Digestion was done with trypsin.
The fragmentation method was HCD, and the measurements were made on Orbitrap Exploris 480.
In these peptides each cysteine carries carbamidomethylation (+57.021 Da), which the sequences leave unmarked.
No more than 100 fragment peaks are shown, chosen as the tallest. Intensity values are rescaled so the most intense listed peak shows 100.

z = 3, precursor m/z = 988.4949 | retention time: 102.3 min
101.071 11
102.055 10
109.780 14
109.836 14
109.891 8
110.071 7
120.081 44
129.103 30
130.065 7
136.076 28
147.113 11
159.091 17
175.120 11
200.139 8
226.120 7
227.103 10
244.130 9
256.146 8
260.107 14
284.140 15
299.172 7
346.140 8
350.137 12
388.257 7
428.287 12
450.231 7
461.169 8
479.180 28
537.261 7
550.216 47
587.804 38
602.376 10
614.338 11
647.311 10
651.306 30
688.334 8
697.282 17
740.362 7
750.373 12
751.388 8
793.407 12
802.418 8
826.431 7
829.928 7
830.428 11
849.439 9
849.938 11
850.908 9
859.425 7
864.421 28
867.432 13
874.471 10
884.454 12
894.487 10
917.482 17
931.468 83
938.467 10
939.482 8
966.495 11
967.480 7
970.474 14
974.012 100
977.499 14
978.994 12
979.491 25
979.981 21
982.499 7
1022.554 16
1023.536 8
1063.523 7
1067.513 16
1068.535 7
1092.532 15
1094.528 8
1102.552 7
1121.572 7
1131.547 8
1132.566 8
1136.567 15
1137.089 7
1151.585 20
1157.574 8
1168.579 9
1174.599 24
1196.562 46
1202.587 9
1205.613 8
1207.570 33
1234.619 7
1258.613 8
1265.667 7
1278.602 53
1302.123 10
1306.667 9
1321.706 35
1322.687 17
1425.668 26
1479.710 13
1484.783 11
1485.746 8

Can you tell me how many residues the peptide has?
Residue count: 25.

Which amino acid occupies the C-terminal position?
Lysine [K].

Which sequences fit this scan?
IFSHPDVAAEEPWYGIEQEYTLLQK [99%]

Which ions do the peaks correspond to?
y1 +K at 147.113, y3 +LQ at 388.257, y5 +TL at 602.376, y7 +EY at 894.487, y8 +Q at 1022.554, y9 +E at 1151.585, y11 +GI at 1321.706, y12 +Y at 1484.783, y14^2 +PW at 884.454, y24^2 at 1425.668, b8 at 867.432, b9 +A at 938.467, b10 +E at 1067.513, b11 +E at 1196.562, b12^2 +P at 647.311, b13 +W at 1479.710, b13^2 at 740.362, y1-H2O at 129.103, b8-H2O at 849.439, parent-H2O^3 at 982.499, int(EQEY) at 550.216, immonium Q at 101.071, immonium E at 102.055, immonium H at 110.071, immonium F at 120.081, immonium Y at 136.076, immonium W at 159.091